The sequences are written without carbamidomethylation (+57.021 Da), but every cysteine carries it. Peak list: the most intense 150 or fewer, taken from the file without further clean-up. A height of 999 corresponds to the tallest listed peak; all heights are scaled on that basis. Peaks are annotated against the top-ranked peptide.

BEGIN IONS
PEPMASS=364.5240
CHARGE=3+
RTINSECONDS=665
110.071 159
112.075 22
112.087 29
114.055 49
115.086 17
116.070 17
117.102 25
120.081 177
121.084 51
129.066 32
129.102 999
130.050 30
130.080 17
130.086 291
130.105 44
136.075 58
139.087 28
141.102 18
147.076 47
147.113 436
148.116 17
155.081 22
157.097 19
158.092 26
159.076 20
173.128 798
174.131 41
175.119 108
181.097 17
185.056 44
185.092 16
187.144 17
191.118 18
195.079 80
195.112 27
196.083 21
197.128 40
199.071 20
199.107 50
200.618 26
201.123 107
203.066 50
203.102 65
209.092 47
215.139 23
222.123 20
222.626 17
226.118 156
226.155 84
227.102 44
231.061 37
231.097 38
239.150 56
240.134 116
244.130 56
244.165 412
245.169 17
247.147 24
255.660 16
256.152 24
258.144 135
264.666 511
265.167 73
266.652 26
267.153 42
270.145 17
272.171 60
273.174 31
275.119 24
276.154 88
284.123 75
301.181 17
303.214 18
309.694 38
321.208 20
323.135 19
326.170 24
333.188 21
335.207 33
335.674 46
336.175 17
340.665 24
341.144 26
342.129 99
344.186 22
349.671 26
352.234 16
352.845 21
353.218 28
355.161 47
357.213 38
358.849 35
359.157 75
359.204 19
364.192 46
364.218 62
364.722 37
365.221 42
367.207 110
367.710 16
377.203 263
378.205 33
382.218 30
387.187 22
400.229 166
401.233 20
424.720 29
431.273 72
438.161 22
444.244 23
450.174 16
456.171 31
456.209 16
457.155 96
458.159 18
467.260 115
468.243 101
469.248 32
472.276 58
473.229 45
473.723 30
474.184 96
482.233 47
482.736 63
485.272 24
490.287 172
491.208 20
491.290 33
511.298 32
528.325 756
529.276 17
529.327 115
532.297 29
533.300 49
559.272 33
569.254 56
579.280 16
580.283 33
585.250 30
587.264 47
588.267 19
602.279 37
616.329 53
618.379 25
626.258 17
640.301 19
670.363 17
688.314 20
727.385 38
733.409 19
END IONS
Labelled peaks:
147.113: y1+
276.154: y2+
377.203: y3+
490.287: y4+
618.379: y5+
309.694: y5++
733.409: y6+
367.207: y6++
424.720: y7++
482.233: y8++
244.130: b2+
359.157: b3+
474.184: b4+
602.279: b5+
473.229: b8++
129.102: y1-H2O+
130.086: y1-NH3+
258.144: y2-H2O+
472.276: y4-H2O+
301.181: y5-NH3++
473.723: y8-NH3++
226.118: b2-H2O+
227.102: b2-NH3+
114.055: b2-NH3++
341.144: b3-H2O+
342.129: b3-NH3+
456.171: b4-H2O+
457.155: b4-NH3+
585.250: b5-NH3+
349.671: b6-NH3++
358.849: p-NH3+++
357.213: int(DKL)
148.116: y1+ M+1
367.710: y6++ M+1
378.205: y3+ M+1
458.159: b4-NH3+ M+1
491.290: y4+ M+1
Shortlist:
#1 KDDDKLTEK (0.99)
Modifications: none; Calculated mass: 1090.5506 Da; Error: -0.4 ppm; Share of listed intensity explained: 36%; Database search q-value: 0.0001; Taxon: Bos taurus; Order not shown by the fragments: none

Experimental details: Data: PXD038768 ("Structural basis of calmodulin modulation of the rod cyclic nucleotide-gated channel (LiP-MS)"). This sample is of Bos taurus origin. Sample details: material: rod outer segment membranes. Proteins were proteolysed with trypsin. Fragmentation was carried out by HCD, with Orbitrap Exploris 480 as the instrument.